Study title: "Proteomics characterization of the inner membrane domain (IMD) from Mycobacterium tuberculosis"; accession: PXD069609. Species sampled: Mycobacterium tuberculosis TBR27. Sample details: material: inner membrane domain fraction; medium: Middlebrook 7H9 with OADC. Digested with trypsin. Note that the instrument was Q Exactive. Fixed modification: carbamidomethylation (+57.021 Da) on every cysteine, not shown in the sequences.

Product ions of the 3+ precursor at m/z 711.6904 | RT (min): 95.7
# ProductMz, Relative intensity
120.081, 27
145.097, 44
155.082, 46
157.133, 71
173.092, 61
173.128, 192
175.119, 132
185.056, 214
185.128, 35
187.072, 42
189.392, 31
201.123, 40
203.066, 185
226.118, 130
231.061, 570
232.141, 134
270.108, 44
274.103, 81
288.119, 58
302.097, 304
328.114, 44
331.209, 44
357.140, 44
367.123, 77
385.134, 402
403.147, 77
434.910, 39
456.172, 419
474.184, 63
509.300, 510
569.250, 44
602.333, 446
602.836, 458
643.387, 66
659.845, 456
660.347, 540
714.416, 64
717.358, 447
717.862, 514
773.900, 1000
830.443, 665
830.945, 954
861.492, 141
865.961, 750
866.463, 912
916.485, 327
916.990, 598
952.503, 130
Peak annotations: 120.081 immonium F; 145.097 internal-AT-CO; 155.082 internal-AT-H2O; 157.133 internal-AI-CO; 173.092 internal-AT; 175.119 y1; 185.128 internal-AI; 187.072 internal-DA; 203.066 a2; 231.061 b2; 232.141 y2; 270.108 internal-DAT-H2O; 274.103 a3; 288.119 internal-DAT; 302.097 b3; 331.209 y3; 385.134 b4-H2O; 403.147 b4; 456.172 b5-H2O; 474.184 b5; 509.300 y9 2+; 569.250 b6-H2O; 602.333 y11 2+; 602.836 y11 2+ 13C; 643.387 y6; 659.845 y12 2+; 660.347 y12 2+ 13C; 717.358 y13 2+; 717.862 y13 2+ 13C; 773.900 y14 2+; 830.443 y15 2+; 830.945 y15 2+ 13C; 861.492 y8; 865.961 y16 2+; 866.463 y16 2+ 13C; 916.485 y17 2+; 916.990 y17 2+ 13C
Top hit: DDATAILDDADRFAQALVGR, probability 0.99
Elemental formula: C90H145N27O33
Backbone bonds with an ion: 14 of 19
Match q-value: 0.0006
Protein match: Aspartate carbamoyltransferase catalytic subunit (pyrB, P9WIT7)
Organism: Mycobacterium tuberculosis
Neutral mass: 2132.049 Da